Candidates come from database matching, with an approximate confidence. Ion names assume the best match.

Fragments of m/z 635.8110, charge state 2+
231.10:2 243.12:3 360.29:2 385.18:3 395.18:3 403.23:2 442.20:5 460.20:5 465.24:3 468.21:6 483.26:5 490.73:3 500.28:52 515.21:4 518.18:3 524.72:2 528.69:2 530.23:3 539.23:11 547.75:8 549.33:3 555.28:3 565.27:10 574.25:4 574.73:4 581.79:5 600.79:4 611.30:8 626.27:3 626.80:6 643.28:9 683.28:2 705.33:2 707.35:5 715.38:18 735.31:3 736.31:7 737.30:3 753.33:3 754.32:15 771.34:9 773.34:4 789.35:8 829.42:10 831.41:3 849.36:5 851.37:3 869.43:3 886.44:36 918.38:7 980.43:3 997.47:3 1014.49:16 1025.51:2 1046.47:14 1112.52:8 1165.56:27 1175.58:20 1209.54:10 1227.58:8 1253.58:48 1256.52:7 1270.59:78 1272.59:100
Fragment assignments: y3 +QQK 403.23, y4 +P 500.28, y6 +SQ 715.38, y7 +N 829.42, y8 +G 886.44, y9 +Q 1014.49, b4 385.18, b5 +G 442.20, b7 +NS 643.28, b8 +Q 771.34, y4-NH3 483.26, y8-NH3 869.43, y9-NH3 997.47, b8-H2O 753.33, b8-NH3 754.32, b9-NH3 851.37, parent-H2O++ 626.80
Suggested sequence: AANQGNSQPQQK (confidence 0.99)
Modified residues: none
Formula: C50H83N19O20
Monoisotopic mass: 1269.6062 Da
Precursor mass error: +1.0 ppm
Backbone bonds with an ion: 7 of 11
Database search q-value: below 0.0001
Protein match: Rap guanine nucleotide exchange factor 4 (Rapgef4, Q9EQZ6)
Position in protein: 486-497
Species: Mus musculus
Stretches of unproven order: A1-N3, Q10-K12

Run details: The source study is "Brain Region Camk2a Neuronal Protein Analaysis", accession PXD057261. The biological source of the sample is Mus musculus. Brain tissue sonicated in urea/SDS lysis buffer, lipid and nucleic acid removal, pre-clearing, enrichment of azide-labelled proteins on DBCO agarose beads, digestion, desalting; nanoElute C18 25 cm, 32 min gradient, timsTOF Pro DDA-PASEF. Recorded for this sample: extract: BONCAT-labelled protein enrichment (DBCO beads). Proteins were digested with trypsin. Acquired on timsTOF Pro.